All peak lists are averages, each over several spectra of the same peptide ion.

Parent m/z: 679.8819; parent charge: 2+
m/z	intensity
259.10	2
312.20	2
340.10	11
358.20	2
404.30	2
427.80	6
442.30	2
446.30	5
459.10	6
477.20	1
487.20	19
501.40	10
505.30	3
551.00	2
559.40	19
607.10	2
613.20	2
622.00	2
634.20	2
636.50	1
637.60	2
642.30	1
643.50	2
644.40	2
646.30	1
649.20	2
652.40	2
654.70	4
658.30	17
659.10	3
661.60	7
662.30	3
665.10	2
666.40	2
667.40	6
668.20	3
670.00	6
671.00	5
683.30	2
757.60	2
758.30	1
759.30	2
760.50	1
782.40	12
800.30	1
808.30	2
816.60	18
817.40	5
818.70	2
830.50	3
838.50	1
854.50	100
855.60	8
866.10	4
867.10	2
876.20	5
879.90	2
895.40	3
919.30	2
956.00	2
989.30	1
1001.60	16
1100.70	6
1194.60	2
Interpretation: EEVFPVVIDALK
Conf.: high, 99%
Modifications: none; Calculated mass: 1357.7493 Da; Matched intensity: 63%; Cleavages seen: 7 of 11
Peaks accounted for: b3-H2O = 340.10; b3 = 358.20; y8++ = 427.80; y4 = 446.30; b4-H2O = 487.20; y9++ = 501.40; b4 = 505.30; y5 = 559.40; y6 = 658.30; b6-H2O = 683.30; y7 = 757.60; b7-H2O = 782.40; y8 = 854.50; y8 isotope = 855.60; y9 = 1001.60; y10 = 1100.70

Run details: The sample is from Schizosaccharomyces pombe. Fragmentation method: CID. MS2 resolution: low (0.5 m/z tolerance).